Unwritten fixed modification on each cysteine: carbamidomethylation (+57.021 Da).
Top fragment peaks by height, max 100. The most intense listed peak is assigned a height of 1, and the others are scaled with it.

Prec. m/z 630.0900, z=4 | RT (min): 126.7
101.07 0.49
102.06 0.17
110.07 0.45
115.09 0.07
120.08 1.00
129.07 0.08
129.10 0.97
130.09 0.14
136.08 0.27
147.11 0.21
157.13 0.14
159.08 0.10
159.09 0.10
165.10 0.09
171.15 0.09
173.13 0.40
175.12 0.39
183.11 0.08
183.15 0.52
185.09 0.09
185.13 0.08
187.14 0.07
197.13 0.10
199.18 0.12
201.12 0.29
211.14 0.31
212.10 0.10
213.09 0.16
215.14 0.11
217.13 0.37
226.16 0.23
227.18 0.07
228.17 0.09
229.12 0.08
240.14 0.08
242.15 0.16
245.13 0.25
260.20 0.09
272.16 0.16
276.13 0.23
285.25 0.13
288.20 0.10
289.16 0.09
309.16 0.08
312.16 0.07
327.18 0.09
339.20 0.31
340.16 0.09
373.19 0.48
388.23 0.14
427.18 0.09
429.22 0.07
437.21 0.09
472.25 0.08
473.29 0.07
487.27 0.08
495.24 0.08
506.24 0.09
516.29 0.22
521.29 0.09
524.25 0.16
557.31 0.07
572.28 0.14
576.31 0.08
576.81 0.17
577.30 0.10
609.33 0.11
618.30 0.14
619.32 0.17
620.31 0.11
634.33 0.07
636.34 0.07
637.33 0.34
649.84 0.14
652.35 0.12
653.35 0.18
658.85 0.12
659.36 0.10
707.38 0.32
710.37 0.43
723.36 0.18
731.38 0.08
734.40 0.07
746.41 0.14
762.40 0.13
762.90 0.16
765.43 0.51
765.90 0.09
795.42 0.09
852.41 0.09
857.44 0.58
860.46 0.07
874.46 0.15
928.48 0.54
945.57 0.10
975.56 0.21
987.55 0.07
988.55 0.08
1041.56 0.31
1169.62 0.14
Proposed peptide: KPPNQSLPLQ(+0.98)PFQLAFGHQVNR 90%; else KPPNQSLPLQPFQLAFGHQVNR picked at isotope +1 10%
Modified residues: deamidation on Q10 | Elemental formula: C115H177N33O31 | Calculated monoisotopic mass: 2516.3288 Da | Precursor error: +0.8 ppm | Matched intensity: 45% | Organism: Homo sapiens | Order taken from the database: K1-P2, P3-S6, P8-L9
Assignments for the leading candidate:
| m/z | ion |
|---|---|
| 101.07 | Imm-Q |
| 110.07 | Imm-H |
| 120.08 | Imm-F |
| 175.12 | y1 |
| 226.16 | b2 |
| 276.13 | int AFG |
| 289.16 | y2 |
| 309.16 | int PPN |
| 327.18 | y5^2+ |
| 340.16 | int PNQ |
| 373.19 | int PFQ |
| 388.23 | y3 |
| 429.22 | y7^2+ |
| 516.29 | y4 |
| 521.29 | y9^2+ |
| 524.25 | int PPNQS |
| 576.81 | y10-NH3^2+ |
| 634.33 | b6-H2O |
| 637.33 | int PPNQSL |
| 652.35 | b6 |
| 653.35 | y5 |
| 658.85 | y11^2+ |
| 707.38 | y12^2+ |
| 710.37 | y6 |
| 765.43 | b7 |
| 857.44 | y7 |
| 928.48 | y8 |
| 975.56 | b9 |
| 1041.56 | y9 |
| 1169.62 | y10 |

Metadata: The biological source of the sample is Homo sapiens. Sample details: material: peripheral blood mononuclear cells; treatment: inflammatory stimulation; extract: nuclear proteins; method: Q Exactive LC-MS/MS. The peptides result from digestion with trypsin. Fragmentation was done with HCD.